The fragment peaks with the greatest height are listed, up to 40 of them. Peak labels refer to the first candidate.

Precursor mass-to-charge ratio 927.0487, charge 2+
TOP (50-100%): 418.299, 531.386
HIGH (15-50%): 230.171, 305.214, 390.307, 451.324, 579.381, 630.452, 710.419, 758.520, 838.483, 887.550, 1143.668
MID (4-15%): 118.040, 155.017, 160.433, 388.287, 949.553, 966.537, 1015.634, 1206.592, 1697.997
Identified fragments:
- intact tag, 305.214
- a1, 390.307
- b1, 418.299
- y1, 451.324
- b2, 531.386
- y2, 579.381
- b3, 630.452
- y3, 710.419
- b4, 758.520
- y4, 838.483
- b5, 887.550
- y5, 966.537
- b7, 1143.668
- y7-NH3, 1206.592
Match: (tmtpro)-LLVQEQQMQK(tmtpro)
Reliability: 99%
Chemical formula: C69[13C]14H143N17[15N]4O23S
Theoretical neutral mass: 1852.0737 Da
Mass error: +4.9 ppm
Share of listed intensity explained: 81%
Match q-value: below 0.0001
Precursor neutral mass: 1852.083 Da
Order taken from the database: none

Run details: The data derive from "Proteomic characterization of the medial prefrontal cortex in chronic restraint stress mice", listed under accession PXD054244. The material is from Mus musculus. Experimental condition: material: medial prefrontal cortex. Cleaved with trypsin. Mass spectrometer used: Orbitrap Fusion Lumos.